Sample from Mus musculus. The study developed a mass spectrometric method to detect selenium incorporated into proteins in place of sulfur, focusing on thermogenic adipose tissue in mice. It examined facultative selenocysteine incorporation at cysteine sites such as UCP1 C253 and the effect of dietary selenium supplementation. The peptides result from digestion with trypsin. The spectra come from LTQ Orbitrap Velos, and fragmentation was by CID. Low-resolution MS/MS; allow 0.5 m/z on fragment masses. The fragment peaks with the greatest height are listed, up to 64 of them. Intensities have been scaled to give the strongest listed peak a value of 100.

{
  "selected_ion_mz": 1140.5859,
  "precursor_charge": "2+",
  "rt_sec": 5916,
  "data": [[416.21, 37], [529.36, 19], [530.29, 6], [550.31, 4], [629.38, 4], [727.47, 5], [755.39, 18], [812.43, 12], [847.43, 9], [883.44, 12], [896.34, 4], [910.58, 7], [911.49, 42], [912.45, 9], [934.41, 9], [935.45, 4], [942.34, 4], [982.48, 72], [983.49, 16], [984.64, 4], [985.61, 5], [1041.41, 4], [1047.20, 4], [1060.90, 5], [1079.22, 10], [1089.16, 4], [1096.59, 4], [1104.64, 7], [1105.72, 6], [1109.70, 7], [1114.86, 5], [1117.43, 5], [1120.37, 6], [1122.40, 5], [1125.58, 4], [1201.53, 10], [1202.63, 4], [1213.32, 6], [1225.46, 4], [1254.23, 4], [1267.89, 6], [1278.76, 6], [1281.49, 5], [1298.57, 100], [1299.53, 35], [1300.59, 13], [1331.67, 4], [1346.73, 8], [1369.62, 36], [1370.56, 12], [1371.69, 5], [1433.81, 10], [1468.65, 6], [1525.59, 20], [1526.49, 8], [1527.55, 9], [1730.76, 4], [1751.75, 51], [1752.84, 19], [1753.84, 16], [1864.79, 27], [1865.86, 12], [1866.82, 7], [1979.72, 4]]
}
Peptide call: [TMT6plex]-ADLPEGVAPPGLSPAEFC[Nethylmaleimide]R, near certain, 99%
Modifications: a TMT 6/10/11-plex tag on the N-terminus and N-ethylmaleimide on C18 | Molecular formula: C99[13C]4H159N24[15N]O31S | Calculated mass: 2279.1459 Da | Precursor error: +5.0 ppm | Share of listed intensity explained: 78% | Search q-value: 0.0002 | Order taken from the database: A1-D2, P4-E5, G11-L12, P14-E16, F17-R19
Matched peaks:
  416.21 b2
  529.36 b3
  530.29 b3 13C
  550.31 y3
  727.47 a5
  755.39 b5
  812.43 b6
  847.43 y6
  883.44 a7
  911.49 b7
  912.45 b7 13C
  934.41 y7
  935.45 y7 13C
  982.48 b8
  983.49 b8 13C
  1104.64 y9
  1201.53 y10
  1202.63 y10 13C
  1281.49 y11-NH3
  1298.57 y11
  1299.53 y11 13C
  1346.73 b12
  1369.62 y12
  1370.56 y12 13C
  1433.81 b13
  1468.65 y13
  1525.59 y14
  1526.49 y14 13C
  1730.76 b16
  1751.75 y16
  1752.84 y16 13C
  1864.79 y17
  1865.86 y17 13C